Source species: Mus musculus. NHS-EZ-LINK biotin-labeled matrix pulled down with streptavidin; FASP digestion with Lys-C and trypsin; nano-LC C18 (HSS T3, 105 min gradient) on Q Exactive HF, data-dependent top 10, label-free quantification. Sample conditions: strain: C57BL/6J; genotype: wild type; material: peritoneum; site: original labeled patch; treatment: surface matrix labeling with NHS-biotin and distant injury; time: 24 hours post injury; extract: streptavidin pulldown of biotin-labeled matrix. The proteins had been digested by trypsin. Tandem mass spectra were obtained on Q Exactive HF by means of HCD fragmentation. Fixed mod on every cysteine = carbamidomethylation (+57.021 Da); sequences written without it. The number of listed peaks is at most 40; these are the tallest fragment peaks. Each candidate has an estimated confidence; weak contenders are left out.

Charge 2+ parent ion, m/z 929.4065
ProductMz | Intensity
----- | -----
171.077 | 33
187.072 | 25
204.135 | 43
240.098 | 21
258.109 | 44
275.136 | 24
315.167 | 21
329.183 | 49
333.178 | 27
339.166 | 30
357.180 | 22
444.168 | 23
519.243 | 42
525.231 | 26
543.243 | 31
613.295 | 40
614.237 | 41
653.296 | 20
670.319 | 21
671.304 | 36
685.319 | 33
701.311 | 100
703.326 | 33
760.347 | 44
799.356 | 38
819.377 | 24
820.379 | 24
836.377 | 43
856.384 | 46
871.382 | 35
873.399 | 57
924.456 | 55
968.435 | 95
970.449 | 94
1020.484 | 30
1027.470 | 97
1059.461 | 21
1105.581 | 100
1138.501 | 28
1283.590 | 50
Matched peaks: none
Shortlist: unassigned